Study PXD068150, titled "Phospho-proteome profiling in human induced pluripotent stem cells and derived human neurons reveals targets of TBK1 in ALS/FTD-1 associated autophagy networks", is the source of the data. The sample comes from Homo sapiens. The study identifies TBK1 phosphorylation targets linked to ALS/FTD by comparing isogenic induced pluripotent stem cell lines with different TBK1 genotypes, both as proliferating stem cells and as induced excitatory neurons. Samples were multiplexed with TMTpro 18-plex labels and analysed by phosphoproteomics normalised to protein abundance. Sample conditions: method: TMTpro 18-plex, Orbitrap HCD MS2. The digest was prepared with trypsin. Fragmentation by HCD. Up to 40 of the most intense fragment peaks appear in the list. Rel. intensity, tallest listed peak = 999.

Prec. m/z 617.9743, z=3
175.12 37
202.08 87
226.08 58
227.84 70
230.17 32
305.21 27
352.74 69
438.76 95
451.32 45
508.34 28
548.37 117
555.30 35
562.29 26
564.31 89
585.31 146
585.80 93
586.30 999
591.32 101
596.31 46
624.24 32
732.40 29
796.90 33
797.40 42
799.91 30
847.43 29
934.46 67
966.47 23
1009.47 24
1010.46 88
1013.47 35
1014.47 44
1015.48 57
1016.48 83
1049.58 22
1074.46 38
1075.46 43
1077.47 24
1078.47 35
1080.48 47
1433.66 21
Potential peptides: {"[TMTpro]-NRSDT[Phospho]EQEGK[TMTpro]": 0.60, "[TMTpro]-NRS[Phospho]DTEQEGK[TMTpro]": 0.30}
Same sequence; the site is what is uncertain.
Taxon: Homo sapiens | Observed mass: 1850.901 Da
Peak assignments for the leading candidate: 305.21 -> cleaved tag; 451.32 -> y1; 508.34 -> y2; 585.31 -> precursor-H3PO4^3; 1433.66 -> y9